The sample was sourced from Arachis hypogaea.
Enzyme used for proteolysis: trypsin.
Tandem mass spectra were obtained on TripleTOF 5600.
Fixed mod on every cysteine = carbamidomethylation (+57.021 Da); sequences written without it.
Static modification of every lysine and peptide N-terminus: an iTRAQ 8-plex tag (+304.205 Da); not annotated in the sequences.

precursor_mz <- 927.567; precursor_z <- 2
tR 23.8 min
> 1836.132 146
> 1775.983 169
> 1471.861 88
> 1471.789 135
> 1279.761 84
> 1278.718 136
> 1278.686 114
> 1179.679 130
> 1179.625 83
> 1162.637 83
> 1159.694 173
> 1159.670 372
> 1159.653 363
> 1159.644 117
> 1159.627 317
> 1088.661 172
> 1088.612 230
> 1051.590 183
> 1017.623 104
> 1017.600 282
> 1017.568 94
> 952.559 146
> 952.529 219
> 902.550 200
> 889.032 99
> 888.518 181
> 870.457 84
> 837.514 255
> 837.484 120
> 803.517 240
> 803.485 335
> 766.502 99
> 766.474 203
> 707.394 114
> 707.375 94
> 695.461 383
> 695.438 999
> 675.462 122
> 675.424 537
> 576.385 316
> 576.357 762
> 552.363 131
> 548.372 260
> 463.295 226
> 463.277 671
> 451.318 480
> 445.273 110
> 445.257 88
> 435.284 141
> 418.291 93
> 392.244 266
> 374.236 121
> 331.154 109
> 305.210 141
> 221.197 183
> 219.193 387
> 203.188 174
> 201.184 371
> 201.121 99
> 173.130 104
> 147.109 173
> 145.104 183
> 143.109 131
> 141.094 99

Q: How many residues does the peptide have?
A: 12 residues long.

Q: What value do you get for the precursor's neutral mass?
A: 1853.119 Da, from (m/z − 1.00728) × 2.

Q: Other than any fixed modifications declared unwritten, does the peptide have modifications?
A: None to report.

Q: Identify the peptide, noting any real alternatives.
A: SAIVQVDAAPFK [99%]

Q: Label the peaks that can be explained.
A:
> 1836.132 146 [?]
> 1775.983 169 [?]
> 1471.861 88 [?]
> 1471.789 135 [?]
> 1279.761 84 [?]
> 1278.718 136 [y9]
> 1278.686 114 [?]
> 1179.679 130 [y8]
> 1179.625 83 [?]
> 1162.637 83 [y8-NH3]
> 1159.694 173 [?]
> 1159.670 372 [b9]
> 1159.653 363 [?]
> 1159.644 117 [?]
> 1159.627 317 [?]
> 1088.661 172 [?]
> 1088.612 230 [b8]
> 1051.590 183 [y7]
> 1017.623 104 [?]
> 1017.600 282 [b7]
> 1017.568 94 [?]
> 952.559 146 [?]
> 952.529 219 [y6]
> 902.550 200 [b6]
> 889.032 99 [?]
> 888.518 181 [?]
> 870.457 84 [?]
> 837.514 255 [y5]
> 837.484 120 [?]
> 803.517 240 [?]
> 803.485 335 [b5]
> 766.502 99 [?]
> 766.474 203 [y4]
> 707.394 114 [?]
> 707.375 94 [?]
> 695.461 383 [?]
> 695.438 999 [y3]
> 675.462 122 [?]
> 675.424 537 [b4]
> 576.385 316 [?]
> 576.357 762 [b3]
> 552.363 131 [?]
> 548.372 260 [a3]
> 463.295 226 [?]
> 463.277 671 [b2]
> 451.318 480 [y1]
> 445.273 110 [b2-H2O]
> 445.257 88 [?]
> 435.284 141 [a2]
> 418.291 93 [?]
> 392.244 266 [b1]
> 374.236 121 [?]
> 331.154 109 [?]
> 305.210 141 [tag ion]
> 221.197 183 [?]
> 219.193 387 [?]
> 203.188 174 [?]
> 201.184 371 [?]
> 201.121 99 [?]
> 173.130 104 [?]
> 147.109 173 [?]
> 145.104 183 [?]
> 143.109 131 [?]
> 141.094 99 [?]